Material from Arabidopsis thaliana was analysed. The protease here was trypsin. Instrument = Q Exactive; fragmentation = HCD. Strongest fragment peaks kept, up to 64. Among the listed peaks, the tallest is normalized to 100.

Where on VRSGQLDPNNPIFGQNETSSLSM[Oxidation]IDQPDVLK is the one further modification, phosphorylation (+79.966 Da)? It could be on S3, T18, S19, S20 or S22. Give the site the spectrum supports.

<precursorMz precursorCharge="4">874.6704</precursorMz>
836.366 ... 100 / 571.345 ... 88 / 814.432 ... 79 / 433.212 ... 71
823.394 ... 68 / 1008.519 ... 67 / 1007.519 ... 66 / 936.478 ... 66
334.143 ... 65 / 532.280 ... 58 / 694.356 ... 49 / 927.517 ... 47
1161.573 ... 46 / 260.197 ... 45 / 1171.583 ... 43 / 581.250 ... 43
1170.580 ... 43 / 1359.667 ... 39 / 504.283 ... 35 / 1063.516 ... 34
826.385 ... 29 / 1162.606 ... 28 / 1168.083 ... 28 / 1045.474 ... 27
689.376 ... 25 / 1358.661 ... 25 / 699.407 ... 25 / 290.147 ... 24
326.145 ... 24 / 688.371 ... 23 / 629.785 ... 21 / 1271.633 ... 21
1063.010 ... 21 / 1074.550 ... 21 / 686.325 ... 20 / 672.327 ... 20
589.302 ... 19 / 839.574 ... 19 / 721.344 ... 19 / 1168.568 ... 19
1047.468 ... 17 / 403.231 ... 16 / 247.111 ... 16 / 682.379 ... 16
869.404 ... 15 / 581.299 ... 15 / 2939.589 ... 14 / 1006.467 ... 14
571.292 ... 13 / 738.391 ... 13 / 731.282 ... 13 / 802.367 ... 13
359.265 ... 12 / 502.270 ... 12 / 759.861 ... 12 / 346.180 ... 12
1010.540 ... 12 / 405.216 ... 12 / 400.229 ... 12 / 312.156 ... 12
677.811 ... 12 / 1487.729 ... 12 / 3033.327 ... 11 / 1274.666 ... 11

The site of modification is S3; the peptide is VRS[Phospho]GQLDPNNPIFGQNETSSLSM[Oxidation]IDQPDVLK. S3 accounts for b10^2+ at 581.250, b7 at 836.366 and y21^2+ at 1168.083, which T18 cannot do. The modification must be on S3, not on S19, to fit b10^2+ at 581.250, b7 at 836.366 and y21^2+ at 1168.083. b10^2+ at 581.250, b7 at 836.366 and y21^2+ at 1168.083: consistent with S3, not with S20.

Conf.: confident
Fragment matches: 260.197 [y2] | 359.265 [y3] | 571.345 [y5] | 699.407 [y6] | 814.432 [y7] | 927.517 [y8] | 1074.550 [y9] | 1161.573 [y10] | 581.299 [y10^2+] | 1274.666 [y11] | 1063.010 [y19^2+] | 1168.083 [y21^2+] | 721.344 [b6] | 836.366 [b7] | 1047.468 [b9] | 581.250 [b10^2+] | 629.785 [b11^2+] | 686.325 [b12^2+] | 759.861 [b13^2+] | 682.379 [y6-NH3] | 738.391 [b7-H3PO4] | 677.811 [b12-NH3^2+] | 312.156 [int(PDV)] | 326.145 [int(PNN)] | 1063.516 [y19^2+ 13C]